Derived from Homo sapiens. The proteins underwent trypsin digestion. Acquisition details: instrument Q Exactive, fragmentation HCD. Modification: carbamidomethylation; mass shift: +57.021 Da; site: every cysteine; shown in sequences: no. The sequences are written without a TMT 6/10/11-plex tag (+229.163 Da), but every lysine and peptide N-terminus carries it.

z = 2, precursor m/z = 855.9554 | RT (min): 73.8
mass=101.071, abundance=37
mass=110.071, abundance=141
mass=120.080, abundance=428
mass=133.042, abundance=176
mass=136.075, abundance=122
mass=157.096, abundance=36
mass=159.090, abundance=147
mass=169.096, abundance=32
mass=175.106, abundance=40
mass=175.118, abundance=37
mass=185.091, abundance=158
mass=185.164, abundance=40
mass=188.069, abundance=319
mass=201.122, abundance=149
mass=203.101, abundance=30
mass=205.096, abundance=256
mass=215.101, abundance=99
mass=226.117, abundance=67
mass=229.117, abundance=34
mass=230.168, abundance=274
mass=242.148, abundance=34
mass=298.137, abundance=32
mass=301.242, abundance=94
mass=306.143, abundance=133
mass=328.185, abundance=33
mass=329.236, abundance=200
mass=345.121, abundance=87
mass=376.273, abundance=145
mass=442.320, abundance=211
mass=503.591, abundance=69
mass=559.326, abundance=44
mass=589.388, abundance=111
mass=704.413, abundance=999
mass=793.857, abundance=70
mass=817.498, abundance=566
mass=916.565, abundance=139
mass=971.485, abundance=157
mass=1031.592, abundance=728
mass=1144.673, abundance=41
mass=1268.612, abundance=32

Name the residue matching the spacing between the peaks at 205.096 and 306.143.
Measured gap 101.047 versus residue mass 101.048: a match to threonine (T).

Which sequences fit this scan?
VIFDIVDLCTTW
Match confidence: 0.99

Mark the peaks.
120.08 is immonium F | 133.04 is immonium C(cam) | 159.09 is immonium W | 175.11 is int TT-CO | 185.09 is int TT-H2O | 201.12 is int DI-CO | 203.10 is int TT | 205.10 is y1 | 215.10 is int VD | 229.12 is int DI | 230.17 is tag ion | 301.24 is a1 | 306.14 is y2 | 328.19 is int DIV | 329.24 is b1 | 442.32 is b2 | 589.39 is b3 | 704.41 is b4 | 817.50 is b5 | 916.57 is b6 | 1031.59 is b7 | 1144.67 is b8

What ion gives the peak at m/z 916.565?
For m/z 916.565, the assignment is b6: the first 6 residues (VIFDIV), charge 1+.

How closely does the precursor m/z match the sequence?
Referenced to the computed m/z of 855.9523, the error is +3.6 ppm.

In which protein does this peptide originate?
Aldo-keto reductase family 1 member C3 (AKR1C3, P42330), residues 137 to 148.

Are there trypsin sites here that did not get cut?
No missed cleavages.